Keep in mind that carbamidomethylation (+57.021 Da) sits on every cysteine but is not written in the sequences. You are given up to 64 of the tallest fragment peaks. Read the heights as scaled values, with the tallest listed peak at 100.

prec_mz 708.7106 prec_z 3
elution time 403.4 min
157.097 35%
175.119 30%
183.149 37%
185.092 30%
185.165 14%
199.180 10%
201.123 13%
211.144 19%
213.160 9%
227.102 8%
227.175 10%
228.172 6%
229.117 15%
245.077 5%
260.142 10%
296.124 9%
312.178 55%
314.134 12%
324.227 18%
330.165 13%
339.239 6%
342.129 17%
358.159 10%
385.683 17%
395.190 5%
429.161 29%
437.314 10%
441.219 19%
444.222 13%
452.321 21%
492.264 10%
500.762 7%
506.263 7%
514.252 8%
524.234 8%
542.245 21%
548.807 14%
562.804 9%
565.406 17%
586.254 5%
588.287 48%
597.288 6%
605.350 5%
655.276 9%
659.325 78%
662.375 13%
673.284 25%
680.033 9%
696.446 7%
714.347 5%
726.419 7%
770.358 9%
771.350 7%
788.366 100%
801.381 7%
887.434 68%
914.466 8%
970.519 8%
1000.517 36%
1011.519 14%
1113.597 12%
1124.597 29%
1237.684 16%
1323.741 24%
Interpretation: SPEDLMKPILLVEAFEHR
Probability: 0.99
Mods: none | Formula: C96H154N24O28S | Theoretical neutral mass: 2123.1085 Da | Matched intensity: 92% | Backbone bonds with an ion: 15 of 17 | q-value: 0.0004 | Precursor neutral mass: 2123.110 Da | Order taken from the database: S1-P2, P8-I9
Marked peaks:
157.097,a2
175.119,y1
183.149,internal PI-CO
185.092,b2
185.165,internal LV-CO
199.180,internal IL-CO
201.123,internal DL-CO
211.144,internal PI
213.160,internal LV
227.102,internal PE
227.175,internal IL
229.117,internal DL
245.077,internal ED
260.142,internal MK
296.124,b3-H2O
312.178,y2
314.134,b3
324.227,internal PIL
330.165,y5²⁺
339.239,internal KPI
342.129,internal PED
358.159,internal EDL
385.683,y6-H2O²⁺
429.161,b4
437.314,internal PILL
441.219,y3
444.222,y7²⁺
452.321,internal KPIL
500.762,y8²⁺
506.263,b9²⁺
514.252,a5
524.234,b5-H2O
542.245,b5
562.804,b10²⁺
586.254,internal PEDLM
588.287,y4
655.276,b6-H2O
659.325,y5
662.375,y11²⁺
673.284,b6
714.347,internal PEDLMK
726.419,y12²⁺
770.358,y6-H2O
788.366,y6
801.381,b7
887.434,y7
970.519,y16²⁺
1000.517,y8
1011.519,b9
1113.597,y9
1124.597,b10
1237.684,b11
1323.741,y11

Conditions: Species sampled: Trichoplax sp. H2. Cleaved with trypsin. Instrument: Q Exactive, HCD.